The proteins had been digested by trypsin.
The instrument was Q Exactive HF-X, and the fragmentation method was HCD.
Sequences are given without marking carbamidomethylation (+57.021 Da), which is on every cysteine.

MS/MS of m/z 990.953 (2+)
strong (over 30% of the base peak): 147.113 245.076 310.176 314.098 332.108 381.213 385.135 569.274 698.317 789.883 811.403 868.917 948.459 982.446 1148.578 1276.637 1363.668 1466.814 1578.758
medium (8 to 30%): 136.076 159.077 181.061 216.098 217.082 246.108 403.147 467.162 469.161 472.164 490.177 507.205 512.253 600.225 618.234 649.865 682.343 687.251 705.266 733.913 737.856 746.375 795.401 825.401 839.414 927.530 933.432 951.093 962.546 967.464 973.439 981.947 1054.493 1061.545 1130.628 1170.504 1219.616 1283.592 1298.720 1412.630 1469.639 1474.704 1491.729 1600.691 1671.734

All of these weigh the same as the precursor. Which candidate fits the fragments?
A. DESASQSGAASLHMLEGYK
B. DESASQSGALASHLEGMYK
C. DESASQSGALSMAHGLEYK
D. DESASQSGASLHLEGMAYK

D

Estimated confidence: 99%
Fragment matches:
136.076 → Imm-Y
147.113 → y1
159.077 → int(SA)
216.098 → int(SQ)
217.082 → a2
245.076 → b2
246.108 → int(SAS)
310.176 → y2
314.098 → b3-H2O
332.108 → b3
381.213 → y3
385.135 → b4-H2O
403.147 → b4
472.164 → b5-H2O
490.177 → b5
512.253 → y4
569.274 → y5
600.225 → b6-H2O
618.234 → b6
682.343 → y13++
687.251 → b7-H2O
698.317 → y6
705.266 → b7
737.856 → y14-NH3++
746.375 → y14++
789.883 → y15++
811.403 → y7
825.401 → y16++
868.917 → y17++
933.432 → y18++
948.459 → y8
981.947 → parent-H2O++
982.446 → parent-NH3++
1061.545 → y9
1148.578 → y10
1170.504 → b12
1219.616 → y11
1276.637 → y12
1283.592 → b13
1363.668 → y13
1412.630 → b14
1469.639 → b15
1474.704 → y14-NH3
1491.729 → y14
1578.758 → y15
1600.691 → b16
1671.734 → b17